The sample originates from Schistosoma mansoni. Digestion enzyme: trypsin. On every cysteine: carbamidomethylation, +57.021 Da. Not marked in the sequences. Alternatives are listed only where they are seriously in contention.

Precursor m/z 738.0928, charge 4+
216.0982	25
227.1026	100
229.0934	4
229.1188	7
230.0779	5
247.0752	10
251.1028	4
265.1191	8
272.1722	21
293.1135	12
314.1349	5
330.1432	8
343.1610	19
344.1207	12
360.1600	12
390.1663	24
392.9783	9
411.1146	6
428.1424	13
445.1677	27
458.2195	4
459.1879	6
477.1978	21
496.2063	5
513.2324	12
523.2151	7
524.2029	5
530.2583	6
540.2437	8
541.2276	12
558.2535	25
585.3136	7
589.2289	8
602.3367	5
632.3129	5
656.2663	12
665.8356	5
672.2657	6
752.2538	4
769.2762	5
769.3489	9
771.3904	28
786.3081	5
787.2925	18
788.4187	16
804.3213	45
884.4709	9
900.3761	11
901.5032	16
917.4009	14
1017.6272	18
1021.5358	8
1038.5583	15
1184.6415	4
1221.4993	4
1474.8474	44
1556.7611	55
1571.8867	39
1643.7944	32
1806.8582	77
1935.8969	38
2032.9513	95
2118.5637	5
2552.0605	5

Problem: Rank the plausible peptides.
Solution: TNNDLMDIPEYSPEYEHIWSSRPR (near certain, 99%)

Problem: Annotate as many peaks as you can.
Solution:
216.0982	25 [b2]
227.1026	100 [int(PE)]
229.0934	4 [int(NN)]
229.1188	7 [int(DL)]
230.0779	5 [int(ND)]
247.0752	10 [int(MD)]
251.1028	4 [int(YS)]
265.1191	8 [int(EY-CO)]
272.1722	21 [y2]
293.1135	12 [int(EY)]
314.1349	5 [int(SPE)]
330.1432	8 [b3]
343.1610	19 [int(NDL)]
344.1207	12 [int(NND)]
360.1600	12 [int(DLM)]
390.1663	24 [int(PEY)]
392.9783	9 [unassigned]
411.1146	6 [unassigned]
428.1424	13 [b4-NH3]
445.1677	27 [b4]
458.2195	4 [unassigned]
459.1879	6 [unassigned]
477.1978	21 [int(PEYS)]
496.2063	5 [unassigned]
513.2324	12 [unassigned]
523.2151	7 [unassigned]
524.2029	5 [unassigned]
530.2583	6 [a5]
540.2437	8 [b5-H2O]
541.2276	12 [b5-NH3]
558.2535	25 [b5]
585.3136	7 [y5-NH3]
589.2289	8 [unassigned]
602.3367	5 [y5]
632.3129	5 [unassigned]
656.2663	12 [int(PEYEH)]
665.8356	5 [y10++]
672.2657	6 [b6-NH3]
752.2538	4 [unassigned]
769.2762	5 [unassigned]
769.3489	9 [int(PEYEHI)]
771.3904	28 [y6-NH3]
786.3081	5 [b7-H2O]
787.2925	18 [b7-NH3]
788.4187	16 [y6]
804.3213	45 [b7]
884.4709	9 [y7-NH3]
900.3761	11 [b8-NH3]
901.5032	16 [y7]
917.4009	14 [b8]
1017.6272	18 [unassigned]
1021.5358	8 [y8-NH3]
1038.5583	15 [y8]
1184.6415	4 [unassigned]
1221.4993	4 [unassigned]
1474.8474	44 [unassigned]
1556.7611	55 [y12]
1571.8867	39 [unassigned]
1643.7944	32 [y13]
1806.8582	77 [y14]
1935.8969	38 [y15]
2032.9513	95 [y16]
2118.5637	5 [unassigned]
2552.0605	5 [unassigned]

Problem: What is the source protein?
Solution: Uncharacterized protein (G4LUL7), residues 31 to 54.